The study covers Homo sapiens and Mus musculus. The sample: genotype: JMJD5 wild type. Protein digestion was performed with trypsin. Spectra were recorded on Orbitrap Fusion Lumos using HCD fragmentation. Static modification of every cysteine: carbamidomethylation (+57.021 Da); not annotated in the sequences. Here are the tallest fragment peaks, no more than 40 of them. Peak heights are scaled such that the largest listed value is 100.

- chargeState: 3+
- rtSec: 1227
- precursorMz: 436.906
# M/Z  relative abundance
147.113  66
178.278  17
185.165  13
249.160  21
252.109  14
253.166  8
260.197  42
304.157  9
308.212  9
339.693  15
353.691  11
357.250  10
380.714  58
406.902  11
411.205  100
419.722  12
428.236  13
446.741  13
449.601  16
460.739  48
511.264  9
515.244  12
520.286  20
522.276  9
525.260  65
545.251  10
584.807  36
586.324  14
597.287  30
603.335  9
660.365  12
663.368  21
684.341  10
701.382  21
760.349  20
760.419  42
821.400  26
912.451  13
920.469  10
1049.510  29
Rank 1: HARNQVDVEIK
How sure: 99%
Lower-ranked matches: none
Modified residues: none | Molecular formula: C55H93N19O18 | Bonds covered: 7 of 10 | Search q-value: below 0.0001 | Order taken from the database: A2-Q5
Peak annotations: 147.113 y1, 260.197 y2, 603.335 y5, 586.324 y10^2, 304.157 b5^2, 353.691 b6^2, 821.400 b7, 411.205 b7^2, 920.469 b8, 460.739 b8^2, 1049.510 b9, 525.260 b9^2